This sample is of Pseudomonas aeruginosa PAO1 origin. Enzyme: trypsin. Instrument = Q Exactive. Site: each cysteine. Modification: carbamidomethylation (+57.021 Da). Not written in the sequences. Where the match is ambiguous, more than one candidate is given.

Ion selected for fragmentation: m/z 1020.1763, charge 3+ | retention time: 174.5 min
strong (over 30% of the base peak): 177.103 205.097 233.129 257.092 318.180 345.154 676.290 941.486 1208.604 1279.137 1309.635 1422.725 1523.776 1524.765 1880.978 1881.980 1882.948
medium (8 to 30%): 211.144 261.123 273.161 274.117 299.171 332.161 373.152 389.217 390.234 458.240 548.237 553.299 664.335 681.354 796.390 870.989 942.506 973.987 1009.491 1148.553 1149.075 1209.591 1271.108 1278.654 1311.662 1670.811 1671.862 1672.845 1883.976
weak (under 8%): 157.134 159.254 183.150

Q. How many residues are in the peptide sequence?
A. Its length is 27 residues.

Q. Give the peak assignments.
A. {"177.103": "a2", "183.150": "internal-PL-CO", "205.097": "b2", "211.144": "internal-PL", "233.129": "internal-PY-CO", "261.123": "internal-PY", "299.171": "internal-LAN", "318.180": "b3", "332.161": "internal-PYA", "389.217": "b4", "390.234": "y3", "548.237": "internal-PYASE", "553.299": "y4", "664.335": "y5-NH3", "676.290": "internal-PYASEQ", "681.354": "y5", "796.390": "y6", "1009.491": "y8", "1148.553": "y20^2", "1208.604": "y10", "1278.654": "y22^2", "1309.635": "y11", "1422.725": "y12", "1523.776": "y13", "1670.811": "y14", "1880.978": "y16"}

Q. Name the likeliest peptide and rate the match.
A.
1. GFLANPYASEQPLFTITAQNVDQYKDK, probability 99%

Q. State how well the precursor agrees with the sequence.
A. Theoretical m/z = 1020.1767, thus error = -0.4 ppm.

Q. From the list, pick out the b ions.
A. b2, b3 and b4.

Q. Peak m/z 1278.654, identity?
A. At m/z 1278.654: y22^2, corresponding to the last 22 residues (PYASEQPLFTITAQNVDQYKDK), charge 2+.